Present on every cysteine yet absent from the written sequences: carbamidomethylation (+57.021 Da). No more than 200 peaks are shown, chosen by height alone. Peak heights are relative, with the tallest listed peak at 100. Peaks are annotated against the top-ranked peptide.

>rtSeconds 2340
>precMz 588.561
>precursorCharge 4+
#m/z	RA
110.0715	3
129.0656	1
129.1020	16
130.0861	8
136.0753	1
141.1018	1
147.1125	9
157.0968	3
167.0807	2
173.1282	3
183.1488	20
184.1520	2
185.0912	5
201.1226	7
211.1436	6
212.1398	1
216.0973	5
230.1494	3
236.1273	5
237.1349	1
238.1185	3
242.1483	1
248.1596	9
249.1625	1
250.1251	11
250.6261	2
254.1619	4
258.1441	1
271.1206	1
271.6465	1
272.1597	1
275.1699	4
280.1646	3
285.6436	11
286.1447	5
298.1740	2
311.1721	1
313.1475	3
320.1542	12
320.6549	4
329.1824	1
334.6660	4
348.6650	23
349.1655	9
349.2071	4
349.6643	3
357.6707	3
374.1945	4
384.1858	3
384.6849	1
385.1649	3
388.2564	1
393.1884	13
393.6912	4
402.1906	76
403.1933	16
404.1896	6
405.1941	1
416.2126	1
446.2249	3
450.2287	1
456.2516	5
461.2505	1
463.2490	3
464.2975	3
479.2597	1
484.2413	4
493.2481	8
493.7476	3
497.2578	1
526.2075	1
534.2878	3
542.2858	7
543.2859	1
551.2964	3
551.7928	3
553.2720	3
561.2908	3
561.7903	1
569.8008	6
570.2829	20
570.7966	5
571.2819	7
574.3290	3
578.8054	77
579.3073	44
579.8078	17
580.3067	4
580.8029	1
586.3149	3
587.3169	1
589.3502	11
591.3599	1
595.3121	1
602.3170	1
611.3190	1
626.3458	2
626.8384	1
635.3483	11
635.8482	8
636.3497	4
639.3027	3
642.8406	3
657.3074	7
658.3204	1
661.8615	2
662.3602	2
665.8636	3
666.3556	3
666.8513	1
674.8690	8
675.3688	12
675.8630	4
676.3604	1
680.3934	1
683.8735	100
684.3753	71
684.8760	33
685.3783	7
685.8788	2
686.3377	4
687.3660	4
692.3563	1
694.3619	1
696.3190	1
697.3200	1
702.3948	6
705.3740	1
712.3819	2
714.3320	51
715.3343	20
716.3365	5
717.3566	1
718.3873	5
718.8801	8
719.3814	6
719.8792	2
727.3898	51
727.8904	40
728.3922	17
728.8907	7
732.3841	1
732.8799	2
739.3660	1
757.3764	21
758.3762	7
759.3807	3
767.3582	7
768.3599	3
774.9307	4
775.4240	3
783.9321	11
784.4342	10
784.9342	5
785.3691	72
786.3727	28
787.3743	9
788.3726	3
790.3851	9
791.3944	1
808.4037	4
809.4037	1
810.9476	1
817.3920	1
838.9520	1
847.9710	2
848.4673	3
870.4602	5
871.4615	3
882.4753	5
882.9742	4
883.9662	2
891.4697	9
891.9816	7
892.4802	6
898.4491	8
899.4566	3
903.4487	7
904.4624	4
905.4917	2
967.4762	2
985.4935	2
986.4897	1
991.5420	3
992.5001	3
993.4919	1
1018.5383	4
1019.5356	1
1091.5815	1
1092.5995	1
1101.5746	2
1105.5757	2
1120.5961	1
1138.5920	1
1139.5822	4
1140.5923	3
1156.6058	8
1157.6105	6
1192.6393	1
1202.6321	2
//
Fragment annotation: y1 = 147.1125, y2 = 248.1596, y3 = 349.2071, y4 = 463.2490, y5 = 534.2878, y7 = 692.3563, y9 = 903.4487, y11 = 1156.6058, y11²⁺ = 578.8054, y12²⁺ = 635.3483, y13²⁺ = 683.8735, y13³⁺ = 456.2516, y14²⁺ = 727.3898, y15²⁺ = 783.9321, y18²⁺ = 891.4697, y22³⁺ = 732.3841, b3 = 402.1906, b4²⁺ = 250.1251, b5 = 570.2829, b5²⁺ = 285.6436, b6 = 657.3074, b7 = 714.3320, b7²⁺ = 357.6707, b8 = 785.3691, b8²⁺ = 393.1884, b9 = 898.4491, b10 = 985.4935, b10²⁺ = 493.2481, y1-H2O = 129.1020, y1-NH3 = 130.0861, y2-H2O = 230.1494, y4-NH3 = 446.2249, y11-H2O = 1138.5920, y11-NH3 = 1139.5822, y11-H2O²⁺ = 569.8008, y12-H2O²⁺ = 626.3458, y12-NH3²⁺ = 626.8384, y13-H2O²⁺ = 674.8690, y14-H2O²⁺ = 718.3873, y14-NH3²⁺ = 718.8801, y15-H2O²⁺ = 774.9307, y17-H2O²⁺ = 838.9520, y18-H2O²⁺ = 882.4753, b2-NH3 = 271.1206, b3-NH3 = 385.1649, b6-H2O = 639.3027, b6-H2O²⁺ = 320.1542, b7-H2O = 696.3190, b7-H2O²⁺ = 348.6650, b8-H2O = 767.3582, b10-H2O = 967.4762, b10-H2O²⁺ = 484.2413, a3 = 374.1945, a5 = 542.2858, a7 = 686.3377, a8 = 757.3764, a9 = 870.4602, internal GA = 129.0656, internal SP-CO = 157.0968, internal SP-H2O = 167.0807, internal LS-CO = 173.1282, internal PL-CO = 183.1488, internal SP = 185.0912, internal LS = 201.1226, internal PL = 211.1436, internal NT = 216.0973, internal GAL = 242.1483, internal PR = 254.1619, internal ALS = 272.1597, internal LSP-H2O = 280.1646, internal LSP = 298.1740, internal PASG = 313.1475, internal SGAL = 329.1824, internal PASGA = 384.1858, internal PLPR = 464.2975, internal PL-CO iso1 = 184.1520, y2 iso1 = 249.1625, b4²⁺ iso1 = 250.6261, b5²⁺ iso1 = 286.1447, b6-H2O²⁺ iso1 = 320.6549, b7-H2O²⁺ iso1 = 349.1655, b7-H2O²⁺ iso2 = 349.6643, b8²⁺ iso1 = 393.6912, b3 iso1 = 403.1933, b10²⁺ iso1 = 493.7476, a5 iso1 = 543.2859, b5 iso1 = 571.2819, y11²⁺ iso1 = 579.3073, y11²⁺ iso2 = 579.8078, y11²⁺ iso3 = 580.3067, y12²⁺ iso1 = 635.8482, y12²⁺ iso2 = 636.3497, y13-H2O²⁺ iso1 = 675.3688, y13²⁺ iso1 = 684.3753, y13²⁺ iso2 = 684.8760, y13²⁺ iso3 = 685.3783, b7 iso1 = 715.3343, b7 iso2 = 716.3365, y14-NH3²⁺ iso1 = 719.3814, y14-NH3²⁺ iso2 = 719.8792, y14²⁺ iso1 = 727.8904, y14²⁺ iso2 = 728.3922, y14²⁺ iso3 = 728.8907, a8 iso1 = 758.3762, a8 iso2 = 759.3807, b8-H2O iso1 = 768.3599, y15²⁺ iso1 = 784.4342, y15²⁺ iso2 = 784.9342, b8 iso1 = 786.3727, b8 iso2 = 787.3743, b8 iso3 = 788.3726, a9 iso1 = 871.4615, y18-H2O²⁺ iso1 = 882.9742, b9 iso1 = 899.4566, b10 iso1 = 986.4897, y11-NH3 iso1 = 1140.5923, y11 iso1 = 1157.6105
Sequence: RMNPASGALSPLPRPNGTANTTK, 99%
Theoretical neutral mass: 2350.2176 Da
Share of listed intensity explained: 86%
Backbone bonds with an ion: 18 of 22
Protein: AMMECR1-like protein (AMMECR1L, Q6DCA0)
Location: 78-100
Protein's organism: Homo sapiens
Measured neutral mass: 2350.215 Da
Order not shown by the fragments: M2-N3, P13-R14, P15-N16, G17-T18

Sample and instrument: The analysed material came from Homo sapiens. Ions fragmented via HCD.